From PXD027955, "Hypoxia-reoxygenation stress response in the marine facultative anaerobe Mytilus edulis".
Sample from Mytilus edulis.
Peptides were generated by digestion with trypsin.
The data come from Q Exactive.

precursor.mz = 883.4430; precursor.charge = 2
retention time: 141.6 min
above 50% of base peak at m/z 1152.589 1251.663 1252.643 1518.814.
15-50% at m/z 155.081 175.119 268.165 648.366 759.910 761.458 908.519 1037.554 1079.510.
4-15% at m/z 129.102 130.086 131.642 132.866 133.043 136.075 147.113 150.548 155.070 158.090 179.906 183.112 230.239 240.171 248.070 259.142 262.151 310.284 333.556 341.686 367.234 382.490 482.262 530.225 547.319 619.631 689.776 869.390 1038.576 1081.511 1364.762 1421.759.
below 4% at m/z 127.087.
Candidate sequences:
1. SC(cam)PGIVDEFLTSVVSR (confidence 99%)
Elemental formula: C76H124N20O26S | Calculated mass: 1764.8716 Da | Precursor mass error: -0.1 ppm | Intensity explained: 68% | Backbone bonds with an ion: 10 of 15 | From protein: non-specific serine/threonine protein kinase (MEDL_63589, A0A8S3VAQ7) | Protein's organism: Mytilus edulis | Neutral mass: 1764.871 Da | Stretches of unproven order: S1-C2, G4-I5, F9-L10, S12-V14
Fragment assignments: y11 at 1251.663, y10 at 1152.589, y14 at 1518.814, internal PGI at 268.165, y9 at 1037.554, y14++ at 759.910, y8 at 908.519, internal PG at 155.081, y1 at 175.119, y6 at 648.366, internal PGIVD at 482.262, b2 at 248.070, y13 at 1421.759, internal PGIV at 367.234, y5 at 547.319, y2 at 262.151, y1-NH3 at 158.090, C(cam) immonium at 133.043, internal PG-CO at 127.087